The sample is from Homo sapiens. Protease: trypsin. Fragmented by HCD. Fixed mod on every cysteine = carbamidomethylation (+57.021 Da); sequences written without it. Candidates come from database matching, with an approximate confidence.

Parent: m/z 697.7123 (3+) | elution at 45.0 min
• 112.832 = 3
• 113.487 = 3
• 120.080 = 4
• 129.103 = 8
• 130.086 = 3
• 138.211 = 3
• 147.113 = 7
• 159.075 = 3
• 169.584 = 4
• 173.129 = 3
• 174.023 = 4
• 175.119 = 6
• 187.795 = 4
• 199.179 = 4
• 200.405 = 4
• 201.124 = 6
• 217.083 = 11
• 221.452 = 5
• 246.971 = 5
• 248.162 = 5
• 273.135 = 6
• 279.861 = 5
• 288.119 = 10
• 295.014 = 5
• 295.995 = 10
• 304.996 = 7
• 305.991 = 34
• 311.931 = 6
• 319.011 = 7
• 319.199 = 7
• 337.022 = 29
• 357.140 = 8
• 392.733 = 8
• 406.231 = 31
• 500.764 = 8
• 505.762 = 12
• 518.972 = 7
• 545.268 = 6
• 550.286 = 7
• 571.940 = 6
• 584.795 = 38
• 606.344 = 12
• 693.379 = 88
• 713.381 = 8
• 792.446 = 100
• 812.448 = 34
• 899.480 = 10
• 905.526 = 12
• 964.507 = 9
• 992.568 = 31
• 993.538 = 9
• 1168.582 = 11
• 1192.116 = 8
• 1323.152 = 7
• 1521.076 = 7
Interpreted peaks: 147.11 -> y_1 +K, 248.16 -> y_2 +T, 319.20 -> y_3 +A, 406.23 -> y_4 +S, 606.34 -> y_6 +SI, 693.38 -> y_7 +S, 792.45 -> y_8 +V, 905.53 -> y_9 +L, 992.57 -> y_10 +S, 713.38 -> b_7, 812.45 -> b_8 +V, 899.48 -> b_9 +S, 550.29 -> b_11^2 +EA, 129.10 -> y_1-H2O, 130.09 -> y_1-NH3, 505.76 -> b_10-H2O^2, 1168.58 -> b_12-H2O, 584.80 -> b_12-H2O^2, 964.51 -> b_20-NH3^2, 159.08 -> internal AS, 173.13 -> internal SL-CO, 201.12 -> internal SL, 217.08 -> internal SE, 288.12 -> internal SEA
Best candidate: IGLKEDGVSEASLVSSISATK
Match confidence: 0.99
PTMs: none
Elemental formula: C89H155N23O34
Theoretical neutral mass: 2090.1107 Da
Intensity explained: 67%
Neutral mass: 2090.115 Da
Order not shown by the fragments: I1-G7, E10-A11, S16-I17